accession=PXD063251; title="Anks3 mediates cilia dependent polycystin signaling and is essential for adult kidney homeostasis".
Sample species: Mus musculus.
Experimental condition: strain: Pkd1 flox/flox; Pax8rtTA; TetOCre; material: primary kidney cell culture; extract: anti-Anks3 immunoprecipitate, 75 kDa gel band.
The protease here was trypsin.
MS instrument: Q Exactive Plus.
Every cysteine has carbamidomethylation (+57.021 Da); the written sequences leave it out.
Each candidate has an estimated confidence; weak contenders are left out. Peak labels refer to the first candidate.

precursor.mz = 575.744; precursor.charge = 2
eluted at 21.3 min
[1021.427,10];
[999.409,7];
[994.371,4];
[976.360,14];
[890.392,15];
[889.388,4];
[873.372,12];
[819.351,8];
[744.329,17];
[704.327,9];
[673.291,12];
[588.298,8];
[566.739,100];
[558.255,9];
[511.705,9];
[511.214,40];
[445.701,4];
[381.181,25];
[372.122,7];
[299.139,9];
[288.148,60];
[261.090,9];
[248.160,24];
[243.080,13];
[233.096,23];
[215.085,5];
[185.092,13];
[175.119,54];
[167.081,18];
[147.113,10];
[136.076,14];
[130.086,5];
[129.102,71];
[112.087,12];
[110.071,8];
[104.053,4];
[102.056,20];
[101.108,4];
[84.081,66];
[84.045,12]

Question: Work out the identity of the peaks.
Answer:
mz,ion
175.119,y1
288.148,y4 2+
381.181,y6 2+
890.392,y7
445.701,y7 2+
1021.427,y8
511.214,y8 2+
261.090,b2
976.360,b8
558.255,y4-NH3
673.291,y5-NH3
744.329,y6-NH3
873.372,y7-NH3
243.080,b2-H2O
372.122,b3-H2O
102.056,a1
233.096,a2
566.739,p-H2O 2+
84.045,imm(E-H2O)
104.053,imm(M)
112.087,imm(R-NH3)

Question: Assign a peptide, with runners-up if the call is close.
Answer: EMEADERDR (0.99)

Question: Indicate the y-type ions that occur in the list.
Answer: y1, y4, y6, y7 and y8.

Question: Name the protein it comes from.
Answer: RNA-binding protein 25 (Rbm25, B2RY56), residues 523 to 531.